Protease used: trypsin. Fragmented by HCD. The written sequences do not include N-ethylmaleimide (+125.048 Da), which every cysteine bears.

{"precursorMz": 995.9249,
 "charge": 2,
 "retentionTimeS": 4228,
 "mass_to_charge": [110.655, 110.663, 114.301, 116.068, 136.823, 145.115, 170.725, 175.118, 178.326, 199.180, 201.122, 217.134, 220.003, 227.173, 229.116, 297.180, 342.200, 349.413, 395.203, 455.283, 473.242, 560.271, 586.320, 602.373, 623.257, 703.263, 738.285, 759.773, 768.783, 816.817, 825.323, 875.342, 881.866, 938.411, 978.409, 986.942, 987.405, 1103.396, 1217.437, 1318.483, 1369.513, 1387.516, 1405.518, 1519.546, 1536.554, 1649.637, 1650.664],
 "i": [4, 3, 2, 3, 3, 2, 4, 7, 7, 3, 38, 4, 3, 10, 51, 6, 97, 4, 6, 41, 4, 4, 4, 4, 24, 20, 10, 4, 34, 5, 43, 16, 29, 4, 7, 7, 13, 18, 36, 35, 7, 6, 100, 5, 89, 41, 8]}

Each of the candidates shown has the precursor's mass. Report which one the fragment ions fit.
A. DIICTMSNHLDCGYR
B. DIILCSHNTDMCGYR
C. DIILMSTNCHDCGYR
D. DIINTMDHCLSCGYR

Answer: C (DIILMSTNCHDCGYR).

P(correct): 99%
Interpreted peaks: 175.12 is y1+, 395.20 is y3+, 623.26 is y4+, 738.29 is y5+, 875.34 is y6+, 1103.40 is y7+, 1217.44 is y8+, 1318.48 is y9+, 1405.52 is y10+, 703.26 is y10++, 1536.55 is y11+, 768.78 is y11++, 1649.64 is y12+, 825.32 is y12++, 881.87 is y13++, 938.41 is y14++, 229.12 is b2+, 342.20 is b3+, 455.28 is b4+, 586.32 is b5+, 1387.52 is y10-H2O+, 1519.55 is y11-NH3+, 759.77 is y11-H2O++, 816.82 is y12-NH3++, 201.12 is a2+, 987.41 is precursor-NH3++, 199.18 is internal II-CO, 227.17 is internal II